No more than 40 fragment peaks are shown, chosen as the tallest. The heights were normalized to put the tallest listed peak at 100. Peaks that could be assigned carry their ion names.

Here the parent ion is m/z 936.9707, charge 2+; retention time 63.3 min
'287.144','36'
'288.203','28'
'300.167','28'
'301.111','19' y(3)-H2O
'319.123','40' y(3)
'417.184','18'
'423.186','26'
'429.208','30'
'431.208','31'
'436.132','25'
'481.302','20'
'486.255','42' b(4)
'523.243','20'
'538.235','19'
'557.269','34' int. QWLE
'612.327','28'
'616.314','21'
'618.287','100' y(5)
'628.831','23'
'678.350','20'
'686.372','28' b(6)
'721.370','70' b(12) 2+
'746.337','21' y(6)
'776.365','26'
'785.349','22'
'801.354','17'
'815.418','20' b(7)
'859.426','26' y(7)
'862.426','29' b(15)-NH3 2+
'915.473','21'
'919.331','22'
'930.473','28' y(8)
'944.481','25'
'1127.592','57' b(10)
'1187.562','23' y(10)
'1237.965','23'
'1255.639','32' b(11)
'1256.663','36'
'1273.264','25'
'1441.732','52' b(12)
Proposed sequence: KIEDSIEQAIQWLEGN (confident)
Elemental formula: C82H129N21O29; Mass error: +0.2 ppm; Intensity explained: 51%; Bond coverage: 9 of 15; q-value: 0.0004; Residues whose order the peaks leave open: K1-D4, S5-I6, E14-N16

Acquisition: The sample was sourced from Arabidopsis thaliana. Experimental condition: extract: IgG bead affinity purification, in-gel tryptic digest. The sample was digested using trypsin. MS/MS acquired on maXis.